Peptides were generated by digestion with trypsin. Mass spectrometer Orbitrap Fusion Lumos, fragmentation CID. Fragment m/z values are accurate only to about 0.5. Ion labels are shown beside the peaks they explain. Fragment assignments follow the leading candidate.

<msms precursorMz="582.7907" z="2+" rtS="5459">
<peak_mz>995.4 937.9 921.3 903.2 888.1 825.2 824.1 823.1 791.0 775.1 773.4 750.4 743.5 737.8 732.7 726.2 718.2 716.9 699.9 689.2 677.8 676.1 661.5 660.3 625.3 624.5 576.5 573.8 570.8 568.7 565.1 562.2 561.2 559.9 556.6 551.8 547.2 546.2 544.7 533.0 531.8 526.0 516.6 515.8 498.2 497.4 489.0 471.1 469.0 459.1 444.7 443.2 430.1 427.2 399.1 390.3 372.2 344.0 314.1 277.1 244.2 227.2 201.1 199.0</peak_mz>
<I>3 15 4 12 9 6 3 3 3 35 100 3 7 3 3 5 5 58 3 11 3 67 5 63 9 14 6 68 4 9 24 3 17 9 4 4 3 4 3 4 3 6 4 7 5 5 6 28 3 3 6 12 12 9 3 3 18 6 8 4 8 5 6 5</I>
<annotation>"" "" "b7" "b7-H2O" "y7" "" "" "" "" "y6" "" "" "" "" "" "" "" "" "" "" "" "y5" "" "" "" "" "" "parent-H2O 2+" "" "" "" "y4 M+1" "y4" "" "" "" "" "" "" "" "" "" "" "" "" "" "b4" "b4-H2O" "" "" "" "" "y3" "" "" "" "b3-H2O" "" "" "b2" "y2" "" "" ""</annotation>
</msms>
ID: EFIVDMWPK [confident]
Modified residues: none | Elemental formula: C56H81N11O14S | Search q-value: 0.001